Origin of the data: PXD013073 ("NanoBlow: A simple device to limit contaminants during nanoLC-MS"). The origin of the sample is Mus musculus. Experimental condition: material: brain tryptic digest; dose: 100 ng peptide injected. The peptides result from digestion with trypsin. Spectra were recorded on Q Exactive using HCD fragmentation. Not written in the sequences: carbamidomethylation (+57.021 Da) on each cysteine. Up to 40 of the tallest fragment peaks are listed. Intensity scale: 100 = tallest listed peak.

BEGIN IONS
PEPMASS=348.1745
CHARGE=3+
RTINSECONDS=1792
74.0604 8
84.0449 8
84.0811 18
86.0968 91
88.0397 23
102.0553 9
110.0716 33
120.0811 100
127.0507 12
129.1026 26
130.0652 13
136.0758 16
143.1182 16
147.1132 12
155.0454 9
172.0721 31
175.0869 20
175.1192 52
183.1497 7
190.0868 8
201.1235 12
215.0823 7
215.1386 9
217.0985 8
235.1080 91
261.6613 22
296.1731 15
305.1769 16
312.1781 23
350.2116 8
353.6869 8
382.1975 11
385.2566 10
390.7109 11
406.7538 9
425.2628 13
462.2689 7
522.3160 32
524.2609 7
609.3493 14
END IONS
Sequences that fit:
#1 DFGNSPLHR [confident]
Theoretical neutral mass: 1041.4992 Da | Explained intensity: 69% | Bond coverage: 6 of 8 | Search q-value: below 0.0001 | From protein: Polypyrimidine tract-binding protein 2 (Ptbp2, Q91Z31) | Protein positions: 430-438 | Taxon: Mus musculus | Order taken from the database: D1-F2, G3-N4
Peak labels: 86.0968 (immonium L/I); 88.0397 (a1+); 110.0716 (immonium H); 120.0811 (immonium F); 172.0721 (internal GN); 175.1192 (y1+); 235.1080 (a2+); 261.6613 (y4++); 296.1731 (y5-H2O++); 305.1769 (y5++); 312.1781 (y2+); 353.6869 (y6-NH3++); 382.1975 (y7-NH3++); 390.7109 (y7++); 425.2628 (y3+); 522.3160 (y4+); 609.3493 (y5+)